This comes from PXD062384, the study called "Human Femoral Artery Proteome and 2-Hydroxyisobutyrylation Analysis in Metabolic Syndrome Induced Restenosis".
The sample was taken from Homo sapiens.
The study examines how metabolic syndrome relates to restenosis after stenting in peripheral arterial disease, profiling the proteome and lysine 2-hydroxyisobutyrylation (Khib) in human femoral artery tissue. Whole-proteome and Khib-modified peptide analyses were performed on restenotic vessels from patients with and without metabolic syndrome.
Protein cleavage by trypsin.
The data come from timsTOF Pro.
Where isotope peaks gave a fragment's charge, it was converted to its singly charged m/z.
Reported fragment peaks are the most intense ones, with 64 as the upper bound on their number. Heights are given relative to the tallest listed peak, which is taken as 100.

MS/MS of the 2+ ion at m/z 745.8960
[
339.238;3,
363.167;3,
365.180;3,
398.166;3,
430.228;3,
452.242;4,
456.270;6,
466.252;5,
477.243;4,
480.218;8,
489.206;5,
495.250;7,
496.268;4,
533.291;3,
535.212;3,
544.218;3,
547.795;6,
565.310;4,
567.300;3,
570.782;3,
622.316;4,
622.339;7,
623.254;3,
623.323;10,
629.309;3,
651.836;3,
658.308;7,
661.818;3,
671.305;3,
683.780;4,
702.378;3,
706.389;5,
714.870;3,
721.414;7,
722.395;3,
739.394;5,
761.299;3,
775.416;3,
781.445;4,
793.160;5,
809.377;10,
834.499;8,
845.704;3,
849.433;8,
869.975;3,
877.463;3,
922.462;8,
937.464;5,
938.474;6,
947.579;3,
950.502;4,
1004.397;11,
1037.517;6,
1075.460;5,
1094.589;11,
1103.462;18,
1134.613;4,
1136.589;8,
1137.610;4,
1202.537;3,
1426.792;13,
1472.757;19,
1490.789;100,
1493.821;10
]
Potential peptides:
1. SPGIVSTNLPSYQK (0.90)
PTMs: none
Precursor error: -0.1 ppm
Explained intensity: 7%
Cleavages seen: 6 of 13
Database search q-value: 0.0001
Organism: Homo sapiens
Measured neutral mass: 1489.777 Da
Order not fixed by the main ion series: P2-I4, N8-L9, P10-K14
Annotation:
mz,ion
849.43,y7
1136.59,y10
1037.52,y9
950.50,y8
622.32,y5
702.38,y13++